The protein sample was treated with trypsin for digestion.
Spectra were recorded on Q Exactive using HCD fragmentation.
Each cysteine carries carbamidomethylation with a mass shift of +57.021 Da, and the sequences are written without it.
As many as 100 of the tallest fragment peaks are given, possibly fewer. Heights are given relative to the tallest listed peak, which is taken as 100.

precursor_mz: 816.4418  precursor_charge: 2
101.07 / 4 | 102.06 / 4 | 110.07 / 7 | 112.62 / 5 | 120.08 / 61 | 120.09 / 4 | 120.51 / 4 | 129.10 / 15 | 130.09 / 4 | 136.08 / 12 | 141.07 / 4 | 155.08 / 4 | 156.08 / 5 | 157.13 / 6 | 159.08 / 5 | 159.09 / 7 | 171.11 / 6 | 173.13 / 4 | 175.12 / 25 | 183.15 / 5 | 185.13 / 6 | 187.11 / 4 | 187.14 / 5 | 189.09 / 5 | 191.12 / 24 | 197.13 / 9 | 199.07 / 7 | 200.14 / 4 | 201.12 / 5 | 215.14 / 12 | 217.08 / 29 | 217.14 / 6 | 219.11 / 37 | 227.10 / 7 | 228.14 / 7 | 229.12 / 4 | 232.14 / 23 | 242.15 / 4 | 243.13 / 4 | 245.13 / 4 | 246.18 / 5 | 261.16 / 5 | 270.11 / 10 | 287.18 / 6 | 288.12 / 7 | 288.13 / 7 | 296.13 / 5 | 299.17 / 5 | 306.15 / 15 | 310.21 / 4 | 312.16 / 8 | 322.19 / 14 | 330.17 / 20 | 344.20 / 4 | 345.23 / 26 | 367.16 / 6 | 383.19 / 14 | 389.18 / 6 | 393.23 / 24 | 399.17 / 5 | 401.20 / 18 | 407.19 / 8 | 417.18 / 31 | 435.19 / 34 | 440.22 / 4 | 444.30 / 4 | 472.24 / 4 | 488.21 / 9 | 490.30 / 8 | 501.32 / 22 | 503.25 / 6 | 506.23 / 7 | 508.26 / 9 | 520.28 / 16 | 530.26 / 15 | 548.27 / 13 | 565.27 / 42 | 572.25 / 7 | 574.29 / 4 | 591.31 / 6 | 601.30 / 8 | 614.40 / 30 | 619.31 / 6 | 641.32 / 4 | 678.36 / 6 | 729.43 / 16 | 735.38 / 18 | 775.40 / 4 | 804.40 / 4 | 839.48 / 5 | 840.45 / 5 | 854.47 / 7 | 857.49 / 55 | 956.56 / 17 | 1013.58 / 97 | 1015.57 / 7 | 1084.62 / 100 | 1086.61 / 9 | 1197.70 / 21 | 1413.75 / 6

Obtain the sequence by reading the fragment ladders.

The precursor has m/z 816.4418 and charge 2+, which gives a neutral mass of 1630.869 Da.

Stepping through the y ions from the C-terminus, beginning from water plus a proton (19.018):
y1 175.12: +156.10 = R
y2 232.14: +57.02 = G
y3 345.23: +113.09 = L/I
y? 501.32: +156.09 = a gap (could be R, or G + V, in either order)
y? 614.40: +113.08 = L/I
y? 729.43: +115.03 = D
y? 857.49: +128.06 = Q
y? 956.56: +99.07 = V
y? 1013.58: +57.02 = G
y? 1084.62: +71.04 = A
y? 1197.70: +113.08 = L/I
Beyond the last y ion, up to the whole peptide (MH+): 434.18 = a gap, not read here

The b ions, taken from the N-terminus, build up from a proton (1.007):
b2 219.11: +218.10 = a gap (could be A + F, in either order)
b3 306.15: +87.04 = S
b4 435.19: +129.04 = E
b5 548.27: +113.08 = L/I
b6 619.31: +71.04 = A
b? 775.40: +156.09 = a gap (could be R, or G + V, in either order)

Putting the steps together: (218.10 Da)SELAGVQDL(156.09 Da)LGR. This is not a full sequence. L = Leu or Ile.

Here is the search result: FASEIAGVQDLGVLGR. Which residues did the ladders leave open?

218.10 = FA (calculated 218.106)
156.09 = GV (calculated 156.090)
Whole peptide: calculated 1630.868 Da, measured 1630.869.

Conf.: near certain, 99%
Peak labels: y11 (1084.62); y10 (1013.58); immonium F (120.08); y8 (857.49); b2 (219.11); b4 (435.19); b4-H2O (417.18); y6 (614.40); internal SE (217.08); y3 (345.23); y1 (175.12); a2 (191.12); y2 (232.14); y5 (501.32); y12 (1197.70); internal SEI (330.17); internal ASEI (401.20); y9 (956.56); y7 (729.43); a5 (520.28); b3 (306.15); b5-H2O (530.26); b5 (548.27); internal EI-CO (215.14); a4 (407.19); b6-H2O (601.30); internal SEI-H2O (312.16); internal SE-H2O (199.07); b3-H2O (288.13); internal VQ (228.14); internal IA-CO (157.13); internal IA (185.13); b6 (619.31); a6 (591.31); internal LG (171.11); internal AS (159.08); internal DL-CO (201.12); y8-H2O (839.48); internal SE-CO (189.09); internal EI (243.13); immonium Q (101.07); immonium E (102.06); internal IAG (242.15); internal AS-H2O (141.07); internal DL (229.12); b8 (775.40); internal VQ-CO (200.14)